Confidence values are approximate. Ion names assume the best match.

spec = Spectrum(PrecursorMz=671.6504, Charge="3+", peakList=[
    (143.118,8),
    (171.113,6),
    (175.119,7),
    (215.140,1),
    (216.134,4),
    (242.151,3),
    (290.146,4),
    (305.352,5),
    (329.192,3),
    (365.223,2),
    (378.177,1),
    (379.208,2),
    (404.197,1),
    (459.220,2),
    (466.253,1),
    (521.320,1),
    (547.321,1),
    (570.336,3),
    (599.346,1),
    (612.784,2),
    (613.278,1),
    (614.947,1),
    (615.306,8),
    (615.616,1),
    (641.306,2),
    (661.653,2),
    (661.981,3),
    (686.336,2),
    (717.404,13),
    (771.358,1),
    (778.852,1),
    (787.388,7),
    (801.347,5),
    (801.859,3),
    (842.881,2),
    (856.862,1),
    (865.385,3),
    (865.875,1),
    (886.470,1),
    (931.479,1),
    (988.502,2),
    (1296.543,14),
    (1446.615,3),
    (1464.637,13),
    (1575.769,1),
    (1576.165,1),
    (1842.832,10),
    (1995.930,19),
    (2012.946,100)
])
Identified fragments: 175.119 y1 +R; 329.192 y3 +PG; 570.336 y5 +LQ; 717.404 y6 +F; 1464.637 y12; 801.347 y13++ +H; 865.385 y14++ +Q; 1842.832 y15 +I; 614.947 y15+++; 171.113 b2 +AV; 1296.543 b11; 778.852 b13++ +FL; 842.881 b14++ +Q; 1446.615 y12-H2O; 856.862 y14-NH3++; 143.118 a2; 2012.946 prec; 379.208 internal-IQH
Peptide call: AVIQHPSHC[Carbamidomethyl]LDFLQPGR plus a calcium ion in place of two protons (+37.947 Da), site not determined
Conf.: very likely
Close rivals: n/a
Measured neutral mass: 2011.929 Da

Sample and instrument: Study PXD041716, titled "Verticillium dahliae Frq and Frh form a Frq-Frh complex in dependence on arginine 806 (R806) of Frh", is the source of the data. Sample: Verticillium dahliae JR2. Sample details: strain: JR2; material: mycelium; medium: simulated xylem medium; time: 2 days; extract: GFP pull-down eluate. Digest: trypsin. Spectra from Q Exactive HF. The software merged each recognised isotope cluster into one peak at charge 1.